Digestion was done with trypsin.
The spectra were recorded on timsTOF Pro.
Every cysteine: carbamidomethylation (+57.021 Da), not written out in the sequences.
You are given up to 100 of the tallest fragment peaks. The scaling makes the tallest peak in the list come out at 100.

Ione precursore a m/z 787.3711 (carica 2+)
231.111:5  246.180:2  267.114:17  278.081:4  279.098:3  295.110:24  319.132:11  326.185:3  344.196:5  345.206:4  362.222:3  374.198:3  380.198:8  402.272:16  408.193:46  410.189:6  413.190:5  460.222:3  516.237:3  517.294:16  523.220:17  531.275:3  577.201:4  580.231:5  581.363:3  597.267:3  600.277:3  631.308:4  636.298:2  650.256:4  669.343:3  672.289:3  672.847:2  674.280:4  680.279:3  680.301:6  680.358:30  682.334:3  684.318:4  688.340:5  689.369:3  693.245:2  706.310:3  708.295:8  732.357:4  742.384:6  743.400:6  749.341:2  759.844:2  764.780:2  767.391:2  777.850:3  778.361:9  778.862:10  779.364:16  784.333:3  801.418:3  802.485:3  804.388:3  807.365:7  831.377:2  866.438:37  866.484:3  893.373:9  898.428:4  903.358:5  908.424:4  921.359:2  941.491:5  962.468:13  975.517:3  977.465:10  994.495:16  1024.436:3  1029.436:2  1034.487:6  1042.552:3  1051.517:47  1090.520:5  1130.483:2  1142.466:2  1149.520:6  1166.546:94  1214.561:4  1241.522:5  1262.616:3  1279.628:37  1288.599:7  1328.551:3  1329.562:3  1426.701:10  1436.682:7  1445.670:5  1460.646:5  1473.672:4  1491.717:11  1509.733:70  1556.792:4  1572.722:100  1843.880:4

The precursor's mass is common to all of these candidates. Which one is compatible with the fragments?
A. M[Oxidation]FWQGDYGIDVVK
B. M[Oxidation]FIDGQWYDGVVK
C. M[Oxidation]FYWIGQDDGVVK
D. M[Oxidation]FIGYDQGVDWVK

Choose B, M[Oxidation]FIDGQWYDGVVK.

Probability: 0.99
Marked peaks: 231.111 [b2-CH4SO], 246.180 [y2], 267.114 [a2], 279.098 [int(YD)], 295.110 [b2], 344.196 [b3-CH4SO], 380.198 [a3], 402.272 [y4], 408.193 [b3], 517.294 [y5], 523.220 [b4], 631.308 [y11-H2O 2+], 680.301 [a6], 680.358 [y6], 708.295 [b6], 778.361 [precursor-H2O 2+], 778.862 [precursor-NH3 2+], 779.364 [precursor-NH3 2+ M+1], 866.438 [y7], 977.465 [y8-NH3], 994.495 [y8], 1034.487 [y9-NH3], 1051.517 [y9], 1149.520 [y10-NH3], 1166.546 [y10], 1279.628 [y11], 1328.551 [b11], 1329.562 [b11 M+1], 1426.701 [y12]